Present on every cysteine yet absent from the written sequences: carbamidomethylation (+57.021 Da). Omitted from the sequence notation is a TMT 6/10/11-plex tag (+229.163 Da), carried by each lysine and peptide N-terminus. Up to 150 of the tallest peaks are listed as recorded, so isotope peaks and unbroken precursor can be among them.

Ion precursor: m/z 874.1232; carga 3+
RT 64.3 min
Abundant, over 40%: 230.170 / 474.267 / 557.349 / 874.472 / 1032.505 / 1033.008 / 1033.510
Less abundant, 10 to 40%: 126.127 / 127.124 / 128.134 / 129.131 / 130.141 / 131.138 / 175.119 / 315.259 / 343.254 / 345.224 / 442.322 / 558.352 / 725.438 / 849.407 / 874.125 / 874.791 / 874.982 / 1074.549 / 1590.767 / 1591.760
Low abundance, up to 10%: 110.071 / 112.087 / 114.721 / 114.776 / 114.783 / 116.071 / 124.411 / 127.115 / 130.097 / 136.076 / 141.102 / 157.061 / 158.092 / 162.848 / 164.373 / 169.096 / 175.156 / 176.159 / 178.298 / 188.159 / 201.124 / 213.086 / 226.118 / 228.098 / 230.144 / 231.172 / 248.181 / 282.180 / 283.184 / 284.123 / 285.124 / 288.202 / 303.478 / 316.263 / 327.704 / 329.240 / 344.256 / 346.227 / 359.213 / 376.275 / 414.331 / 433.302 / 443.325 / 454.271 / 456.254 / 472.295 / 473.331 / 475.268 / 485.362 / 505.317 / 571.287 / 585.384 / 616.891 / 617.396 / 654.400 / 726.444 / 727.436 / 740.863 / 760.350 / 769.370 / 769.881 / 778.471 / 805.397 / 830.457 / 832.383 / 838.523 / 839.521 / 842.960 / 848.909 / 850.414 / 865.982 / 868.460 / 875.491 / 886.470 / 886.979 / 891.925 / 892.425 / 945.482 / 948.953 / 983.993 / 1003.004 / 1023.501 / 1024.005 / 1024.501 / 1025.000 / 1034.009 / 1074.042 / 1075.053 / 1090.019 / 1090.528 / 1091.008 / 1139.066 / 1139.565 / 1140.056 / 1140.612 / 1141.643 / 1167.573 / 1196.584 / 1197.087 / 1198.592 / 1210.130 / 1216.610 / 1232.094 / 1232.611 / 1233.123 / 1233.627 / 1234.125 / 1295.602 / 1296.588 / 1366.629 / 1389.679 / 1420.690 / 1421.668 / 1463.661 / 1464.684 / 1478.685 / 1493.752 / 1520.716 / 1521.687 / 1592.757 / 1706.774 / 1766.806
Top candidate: IVDPAISSAGPAGSYRPYDEGLR
Est. probability: 0.99
Also possible: -
Modifications: only the fixed ones
Molecular formula: C113[13C]4H183N30[15N]O37
Calculated monoisotopic mass: 2619.3496 Da
Intensity explained: 70%
Backbone bonds with an ion: 13 of 22
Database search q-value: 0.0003
Source protein: Lysosomal alpha-glucosidase (Gaa, P70699)
Location: 441-463
Specificity: one end was not made by the enzyme
Residues the ladder does not order: S7-A9, P11-R16, P17-D19
Annotated peaks: [(112.087, "imm. R-NH3"), (126.127, "reporter"), (127.124, "reporter"), (128.134, "reporter"), (129.131, "reporter"), (130.141, "reporter"), (131.138, "reporter"), (136.076, "imm. Y"), (141.102, "PA-CO internal"), (158.092, "y1-NH3+"), (169.096, "PA internal"), (175.119, "y1+"), (201.124, "IS internal"), (213.086, "DP internal"), (226.118, "AGP internal"), (230.170, "cleaved tag"), (231.172, "cleaved tag 13C"), (282.180, "PAI internal"), (284.123, "DPA internal"), (285.124, "DPA internal 13C"), (288.202, "y2+"), (315.259, "a1+"), (316.263, "a1+ 13C"), (343.254, "b1+"), (344.256, "b1+ 13C"), (345.224, "y3+"), (346.227, "y3+ 13C"), (414.331, "a2+"), (442.322, "b2+"), (443.325, "b2+ 13C"), (456.254, "y4-H2O+"), (474.267, "y4+"), (475.268, "y4+ 13C"), (557.349, "b3+"), (558.352, "b3+ 13C"), (571.287, "y5-H2O+"), (654.400, "b4+"), (725.438, "b5+"), (726.444, "b5+ 13C"), (740.863, "y13++"), (769.370, "y14++"), (832.383, "y7-NH3+"), (838.523, "b6+"), (839.521, "b6+ 13C"), (849.407, "y7+"), (850.414, "y7+ 13C"), (868.460, "precursor-NH3+++"), (874.125, "precursor+++"), (886.470, "b16++"), (886.979, "b16++ 13C"), (891.925, "y17++"), (892.425, "y17++ 13C"), (983.993, "y19++"), (1023.501, "y20-H2O++"), (1024.005, "y20-NH3++"), (1024.501, "y20-NH3++ 13C"), (1025.000, "y20-NH3++ 13C2"), (1032.505, "y20++"), (1033.008, "y20++ 13C"), (1033.510, "y20++ 13C2"), (1034.009, "y20++ 13C3"), (1074.042, "b19++"), (1090.019, "y21++"), (1090.528, "y21++ 13C"), (1139.565, "y22++"), (1295.602, "y11-NH3+"), (1366.629, "y12-NH3+"), (1520.716, "y14-NH3+"), (1590.767, "y15-H2O+"), (1591.760, "y15-NH3+"), (1592.757, "y15-NH3+ 13C")]

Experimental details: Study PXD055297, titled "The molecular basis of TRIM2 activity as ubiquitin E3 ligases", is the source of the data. The study's record names Homo sapiens and Mus musculus. Sample conditions: method: TMT isobaric labelling, high pH reversed-phase fractionation, nanoLC-MS/MS DDA; fraction: fraction 11. Digest: trypsin. Fragmented by HCD.